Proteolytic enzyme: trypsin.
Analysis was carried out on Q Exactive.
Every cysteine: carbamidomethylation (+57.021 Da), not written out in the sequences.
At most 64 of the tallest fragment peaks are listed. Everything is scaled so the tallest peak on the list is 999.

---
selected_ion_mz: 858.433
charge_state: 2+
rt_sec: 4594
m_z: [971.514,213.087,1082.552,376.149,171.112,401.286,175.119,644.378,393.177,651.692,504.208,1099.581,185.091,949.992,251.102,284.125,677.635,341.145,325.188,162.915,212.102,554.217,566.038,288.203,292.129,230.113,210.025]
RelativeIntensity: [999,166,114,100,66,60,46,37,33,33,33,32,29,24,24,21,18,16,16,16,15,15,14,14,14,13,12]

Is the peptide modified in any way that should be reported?
No modifications to list.

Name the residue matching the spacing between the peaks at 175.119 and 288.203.
Delta = 113.084; match: leucine or isoleucine (L/I) (residue mass 113.084).

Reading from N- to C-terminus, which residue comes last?
R, that is, arginine.

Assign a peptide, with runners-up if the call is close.
#1 IGAPDYQPTEQDILR | 0.99

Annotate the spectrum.
175.119,y1
288.203,y2
401.286,y3
644.378,y5
971.514,y8
1099.581,y9
171.112,b2
1082.552,y9-NH3
185.091,int(PD-CO)
213.087,int(PD)
284.125,int(APD)
292.129,int(YQ)
341.145,int(GAPD)
376.149,int(PDY)
504.208,int(PDYQ)

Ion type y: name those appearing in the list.
y1, y2, y3, y5, y8 and y9.

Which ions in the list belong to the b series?
b2.

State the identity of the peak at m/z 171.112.
Ion: b2. m/z: 171.112. Corresponds to the first 2 residues (IG), charge 1+.